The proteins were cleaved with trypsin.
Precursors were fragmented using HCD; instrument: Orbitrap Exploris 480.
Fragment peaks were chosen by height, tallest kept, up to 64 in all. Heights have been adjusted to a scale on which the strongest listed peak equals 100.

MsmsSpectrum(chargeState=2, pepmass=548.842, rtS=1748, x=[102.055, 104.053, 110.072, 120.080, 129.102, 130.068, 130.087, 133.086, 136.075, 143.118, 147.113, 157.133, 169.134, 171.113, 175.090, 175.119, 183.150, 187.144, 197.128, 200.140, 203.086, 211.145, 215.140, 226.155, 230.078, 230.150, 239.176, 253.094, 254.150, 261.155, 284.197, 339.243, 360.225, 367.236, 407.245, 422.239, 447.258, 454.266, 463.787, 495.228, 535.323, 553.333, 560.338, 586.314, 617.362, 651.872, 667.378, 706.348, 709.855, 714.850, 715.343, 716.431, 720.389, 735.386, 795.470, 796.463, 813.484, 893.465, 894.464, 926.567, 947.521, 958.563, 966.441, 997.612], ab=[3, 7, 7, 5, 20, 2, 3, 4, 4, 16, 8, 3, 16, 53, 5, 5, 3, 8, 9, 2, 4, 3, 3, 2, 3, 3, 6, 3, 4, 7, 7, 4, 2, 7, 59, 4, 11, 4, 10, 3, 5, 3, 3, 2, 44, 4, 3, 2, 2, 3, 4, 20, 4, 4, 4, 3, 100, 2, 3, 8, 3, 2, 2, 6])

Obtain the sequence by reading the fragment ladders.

The precursor at m/z 548.842, charge 2+, has a neutral mass of 1095.669 Da.

Here is the y series, read from the C-terminus and starting from water plus a proton (19.018):
y1 147.113: +128.095 = K
y2 261.155: +114.042 = N
y3 360.225: +99.070 = V
y4 447.258: +87.033 = S
y5 560.338: +113.080 = L/I
y6 617.362: +57.024 = G
y7 716.431: +99.069 = V
y8 813.484: +97.053 = P
y9 926.567: +113.083 = L/I
y10 997.612: +71.045 = A
Whole peptide (MH+) minus the last y ion: 99.06 = V

b ions: N-terminus first, starting mass one proton (1.007):
b2 171.113: +170.106 = possibly A + V, or G + L/I
b3 284.197: +113.084 = L/I

The spectrum matches VALPVGLSVNK, whose calculated mass is 1095.665 Da. The masses do not tell L from I, so that choice is not read from the ladders.

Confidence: very strong
Explained peaks: 147.113 y1, 261.155 y2, 360.225 y3, 447.258 y4, 560.338 y5, 617.362 y6, 716.431 y7, 813.484 y8, 407.245 y8++, 926.567 y9, 463.787 y9++, 997.612 y10, 171.113 b2, 284.197 b3, 129.102 y1-H2O, 130.087 y1-NH3, 795.470 y8-H2O, 796.463 y8-NH3, 143.118 a2, 169.134 internal-PV-CO, 183.150 internal-LP-CO, 197.128 internal-PV, 211.145 internal-LP, 254.150 internal-PVG, 367.236 internal-LPVG, 454.266 internal-PVGLS, 553.333 internal-PVGLSV